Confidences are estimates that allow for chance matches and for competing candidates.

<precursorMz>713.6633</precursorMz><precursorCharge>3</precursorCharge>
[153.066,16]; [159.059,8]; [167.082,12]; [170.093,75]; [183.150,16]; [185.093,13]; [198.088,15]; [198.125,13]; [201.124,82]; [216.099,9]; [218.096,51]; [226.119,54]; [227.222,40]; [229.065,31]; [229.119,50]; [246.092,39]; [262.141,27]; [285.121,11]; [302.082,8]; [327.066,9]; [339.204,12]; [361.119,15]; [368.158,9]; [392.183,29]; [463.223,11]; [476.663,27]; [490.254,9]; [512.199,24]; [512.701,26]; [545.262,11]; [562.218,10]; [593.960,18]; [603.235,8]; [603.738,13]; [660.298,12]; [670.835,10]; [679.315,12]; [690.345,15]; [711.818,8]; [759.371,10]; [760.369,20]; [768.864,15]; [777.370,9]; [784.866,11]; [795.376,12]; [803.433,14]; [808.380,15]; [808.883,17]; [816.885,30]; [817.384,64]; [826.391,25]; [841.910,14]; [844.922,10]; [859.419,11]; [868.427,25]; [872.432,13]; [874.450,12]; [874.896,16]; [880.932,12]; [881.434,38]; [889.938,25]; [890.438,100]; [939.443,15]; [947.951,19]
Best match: NMDPLNDNVATLLNQSVDK + a calcium ion in place of two protons (+37.947 Da) (site open) [40%]; anything else [60%]
Fragment annotation:
mz,ion
218.10,a2
229.07,b2-NH3
246.09,b2
262.14,y2
361.12,b3
690.35,y6
784.87,y14^2
803.43,y7
880.93,y16-H2O^2
889.94,y16^2

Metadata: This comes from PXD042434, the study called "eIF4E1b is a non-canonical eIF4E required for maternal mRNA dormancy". organism=Danio rerio. Digestion enzyme: trypsin. MS2 fragmentation method: HCD.